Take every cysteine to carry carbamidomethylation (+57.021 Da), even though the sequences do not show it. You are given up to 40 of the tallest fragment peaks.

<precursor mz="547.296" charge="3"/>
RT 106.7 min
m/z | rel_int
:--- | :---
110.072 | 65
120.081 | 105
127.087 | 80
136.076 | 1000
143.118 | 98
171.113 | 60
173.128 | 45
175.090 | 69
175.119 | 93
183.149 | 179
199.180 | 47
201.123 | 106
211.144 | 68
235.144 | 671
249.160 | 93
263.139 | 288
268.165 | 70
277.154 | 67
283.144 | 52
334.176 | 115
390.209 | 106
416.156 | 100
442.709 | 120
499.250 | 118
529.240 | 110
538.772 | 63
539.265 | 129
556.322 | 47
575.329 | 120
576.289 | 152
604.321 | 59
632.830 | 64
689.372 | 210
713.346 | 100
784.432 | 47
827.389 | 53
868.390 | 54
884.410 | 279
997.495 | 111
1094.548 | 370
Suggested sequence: VYLGLPLGNHWSGAR
How sure: 0.99
Modifications: none; Molecular formula: C76H114N22O19; Calculated monoisotopic mass: 1638.8631 Da; Matched intensity: 83%; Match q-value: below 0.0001; Protein's organism: Homo sapiens; Order taken from the database: V1-Y2, S12-A14
Labelled peaks: 110.072 -> immonium H, 136.076 -> immonium Y, 143.118 -> internal LG-CO, 171.113 -> internal LG, 175.119 -> y1, 183.149 -> internal LP-CO, 211.144 -> internal LP, 235.144 -> a2, 249.160 -> internal YL-CO, 263.139 -> b2, 268.165 -> internal GLP, 277.154 -> internal YL, 334.176 -> internal YLG, 390.209 -> y4, 442.709 -> y8^2, 499.250 -> y9^2, 538.772 -> y10-H2O^2, 539.265 -> y10-NH3^2, 576.289 -> y5, 604.321 -> y11^2, 632.830 -> y12^2, 689.372 -> y13^2, 713.346 -> y6, 827.389 -> y7, 884.410 -> y8, 997.495 -> y9, 1094.548 -> y10

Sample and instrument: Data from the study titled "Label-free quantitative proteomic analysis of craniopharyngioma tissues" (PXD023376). Sampled organism(s): Homo sapiens. Conditions of this sample: material: tumor tissue; clinical group: adamantinomatous craniopharyngioma. Digestion enzyme: trypsin. How were the spectra acquired? On Q Exactive Plus, using HCD.